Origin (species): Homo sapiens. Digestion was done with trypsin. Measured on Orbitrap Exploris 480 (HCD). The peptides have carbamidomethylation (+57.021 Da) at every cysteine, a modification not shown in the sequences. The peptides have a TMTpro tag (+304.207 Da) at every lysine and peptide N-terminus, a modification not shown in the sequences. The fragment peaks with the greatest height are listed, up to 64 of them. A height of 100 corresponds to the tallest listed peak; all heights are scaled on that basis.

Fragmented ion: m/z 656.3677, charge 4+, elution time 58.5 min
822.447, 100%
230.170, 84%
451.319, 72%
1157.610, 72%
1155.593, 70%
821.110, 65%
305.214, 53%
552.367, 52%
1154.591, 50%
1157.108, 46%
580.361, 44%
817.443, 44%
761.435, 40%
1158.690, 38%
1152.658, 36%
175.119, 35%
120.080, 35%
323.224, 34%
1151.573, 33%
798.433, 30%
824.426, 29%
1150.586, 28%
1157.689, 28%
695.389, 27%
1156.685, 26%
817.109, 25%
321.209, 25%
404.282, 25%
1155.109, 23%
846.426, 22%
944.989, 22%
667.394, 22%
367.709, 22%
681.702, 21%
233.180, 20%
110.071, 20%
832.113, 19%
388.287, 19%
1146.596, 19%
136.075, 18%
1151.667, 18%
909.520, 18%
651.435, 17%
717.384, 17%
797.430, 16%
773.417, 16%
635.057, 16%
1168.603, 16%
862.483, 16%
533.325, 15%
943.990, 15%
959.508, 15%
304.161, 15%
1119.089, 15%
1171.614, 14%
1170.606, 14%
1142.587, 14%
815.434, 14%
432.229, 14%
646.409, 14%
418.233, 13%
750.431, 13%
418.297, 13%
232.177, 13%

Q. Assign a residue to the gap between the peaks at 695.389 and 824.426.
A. The peaks are 129.037 apart, matching glutamate (E) with residue mass 129.043.

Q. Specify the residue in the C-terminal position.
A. K (lysine).

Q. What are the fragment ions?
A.
451.319,y1 +K
580.361,y2 +E
695.389,y3 +N[Deamidated]
824.426,y4 +E
750.431,y8++
367.709,b4++
432.229,b5++ +E
681.702,b13+++
717.384,b4-NH3
846.426,b5-NH3
959.508,b6-NH3
120.080,F immonium
305.214,intact tag

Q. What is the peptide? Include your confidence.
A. ASRDEIFATAKEN[Deamidated]EK - confident

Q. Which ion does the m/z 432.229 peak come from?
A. m/z 432.229 represents b5++, namely the first 5 residues (ASRDE), charge 2+.

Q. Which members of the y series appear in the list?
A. y1, y2, y3, y4 and y8.

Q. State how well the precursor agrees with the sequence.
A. The calculated value is m/z 656.3693, and the resulting error is -2.5 ppm.